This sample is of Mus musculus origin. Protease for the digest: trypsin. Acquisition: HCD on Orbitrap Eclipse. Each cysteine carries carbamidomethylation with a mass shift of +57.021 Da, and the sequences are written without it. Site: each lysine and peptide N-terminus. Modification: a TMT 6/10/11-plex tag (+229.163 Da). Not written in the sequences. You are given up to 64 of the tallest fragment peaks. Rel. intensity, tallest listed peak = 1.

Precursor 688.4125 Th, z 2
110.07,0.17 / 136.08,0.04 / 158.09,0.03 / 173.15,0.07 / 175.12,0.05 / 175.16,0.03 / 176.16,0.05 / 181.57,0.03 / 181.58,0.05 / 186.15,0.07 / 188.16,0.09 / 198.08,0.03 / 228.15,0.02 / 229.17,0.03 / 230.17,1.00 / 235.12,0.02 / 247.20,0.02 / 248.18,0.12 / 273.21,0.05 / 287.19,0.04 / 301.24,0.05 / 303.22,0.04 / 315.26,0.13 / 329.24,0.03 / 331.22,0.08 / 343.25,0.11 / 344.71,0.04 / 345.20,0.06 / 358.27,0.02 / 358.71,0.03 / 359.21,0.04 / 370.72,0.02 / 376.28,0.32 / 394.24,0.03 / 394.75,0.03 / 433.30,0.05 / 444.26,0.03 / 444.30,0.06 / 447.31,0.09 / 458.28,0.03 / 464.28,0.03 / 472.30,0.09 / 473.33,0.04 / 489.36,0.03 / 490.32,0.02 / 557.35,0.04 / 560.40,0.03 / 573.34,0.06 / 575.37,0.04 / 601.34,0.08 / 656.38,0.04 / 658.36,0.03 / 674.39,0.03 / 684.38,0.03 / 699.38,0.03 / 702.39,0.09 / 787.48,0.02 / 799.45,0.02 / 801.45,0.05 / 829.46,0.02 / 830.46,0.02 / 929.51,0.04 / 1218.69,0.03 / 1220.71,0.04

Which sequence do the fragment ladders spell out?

The uncharged mass of the precursor at m/z 688.4125 (2+) is 1374.810 Da.

The y ions, taken from the C-terminus, build up from water plus a proton (19.018):
y1 376.28: +357.26 = K(+229.16)
y2 447.31: +71.03 = A
y3 575.37: +128.06 = Q
End of the y ladder to MH+: 800.45 = a gap (residues unknown)

The b series goes from the N-terminus, and its starting value is a proton (1.007):
b1 343.25: +342.24 = L/I with the terminal +229.16
b2 472.30: +129.05 = E
b3 601.34: +129.04 = E
b4 702.39: +101.05 = T
b5 801.45: +99.06 = V
b6 929.51: +128.06 = Q
The whole peptide (MH+ - H2O) lies 428.30 above the last b ion, matching a gap consistent with A + K(+229.16)

The peptide matched here is LEETVQAK; its mass is calculated as 1374.812 Da. The mass differences alone cannot distinguish L from I.

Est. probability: 99%
Assigned peaks: 230.17 -> cleaved tag; 315.26 -> a1; 343.25 -> b1; 358.27 -> y1-H2O; 376.28 -> y1; 444.30 -> a2; 447.31 -> y2; 472.30 -> b2; 573.34 -> a3; 575.37 -> y3; 601.34 -> b3; 674.39 -> a4; 684.38 -> b4-H2O; 702.39 -> b4; 801.45 -> b5; 929.51 -> b6